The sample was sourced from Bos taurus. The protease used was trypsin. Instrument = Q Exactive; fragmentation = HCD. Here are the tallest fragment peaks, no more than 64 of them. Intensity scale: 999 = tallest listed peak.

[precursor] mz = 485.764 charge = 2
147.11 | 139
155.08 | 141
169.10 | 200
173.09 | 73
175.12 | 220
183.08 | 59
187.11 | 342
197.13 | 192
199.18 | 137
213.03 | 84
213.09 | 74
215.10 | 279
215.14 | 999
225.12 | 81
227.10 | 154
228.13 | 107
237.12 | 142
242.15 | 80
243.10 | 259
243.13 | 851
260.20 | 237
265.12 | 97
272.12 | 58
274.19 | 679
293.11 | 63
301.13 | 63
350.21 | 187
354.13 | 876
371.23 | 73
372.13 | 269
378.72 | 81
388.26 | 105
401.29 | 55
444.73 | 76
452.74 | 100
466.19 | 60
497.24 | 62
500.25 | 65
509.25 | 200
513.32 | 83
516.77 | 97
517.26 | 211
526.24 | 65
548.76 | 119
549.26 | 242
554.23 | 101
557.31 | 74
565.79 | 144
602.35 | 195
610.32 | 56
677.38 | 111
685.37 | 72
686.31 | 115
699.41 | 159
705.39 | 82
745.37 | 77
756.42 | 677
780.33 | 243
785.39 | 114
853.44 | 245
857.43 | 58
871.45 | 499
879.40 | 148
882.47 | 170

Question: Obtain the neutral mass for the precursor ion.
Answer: 969.513 Da, found by subtracting 1.00728 from the m/z and multiplying the difference by 2.

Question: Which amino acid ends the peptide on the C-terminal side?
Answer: Lysine, written K.

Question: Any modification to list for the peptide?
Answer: No modification to report.

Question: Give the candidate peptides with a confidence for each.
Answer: {"VDGPDVQIK": 0.99}

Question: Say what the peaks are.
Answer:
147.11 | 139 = y1
155.08 | 141 = unknown
169.10 | 200 = unknown
173.09 | 73 = unknown
175.12 | 220 = unknown
183.08 | 59 = unknown
187.11 | 342 = a2
197.13 | 192 = unknown
199.18 | 137 = unknown
213.03 | 84 = unknown
213.09 | 74 = unknown
215.10 | 279 = b2
215.14 | 999 = unknown
225.12 | 81 = unknown
227.10 | 154 = unknown
228.13 | 107 = unknown
237.12 | 142 = unknown
242.15 | 80 = unknown
243.10 | 259 = unknown
243.13 | 851 = unknown
260.20 | 237 = y2
265.12 | 97 = unknown
272.12 | 58 = b3
274.19 | 679 = unknown
293.11 | 63 = unknown
301.13 | 63 = unknown
350.21 | 187 = y6(2+)
354.13 | 876 = unknown
371.23 | 73 = y3-NH3
372.13 | 269 = unknown
378.72 | 81 = y7(2+)
388.26 | 105 = y3
401.29 | 55 = unknown
444.73 | 76 = unknown
452.74 | 100 = unknown
466.19 | 60 = b5-H2O
497.24 | 62 = unknown
500.25 | 65 = unknown
509.25 | 200 = unknown
513.32 | 83 = unknown
516.77 | 97 = unknown
517.26 | 211 = unknown
526.24 | 65 = unknown
548.76 | 119 = unknown
549.26 | 242 = unknown
554.23 | 101 = unknown
557.31 | 74 = unknown
565.79 | 144 = unknown
602.35 | 195 = y5
610.32 | 56 = unknown
677.38 | 111 = unknown
685.37 | 72 = unknown
686.31 | 115 = unknown
699.41 | 159 = y6
705.39 | 82 = unknown
745.37 | 77 = unknown
756.42 | 677 = y7
780.33 | 243 = unknown
785.39 | 114 = unknown
853.44 | 245 = y8-H2O
857.43 | 58 = unknown
871.45 | 499 = y8
879.40 | 148 = unknown
882.47 | 170 = unknown

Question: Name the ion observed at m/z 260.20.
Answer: At m/z 260.20: y2, corresponding to the last 2 residues (IK), charge 1+.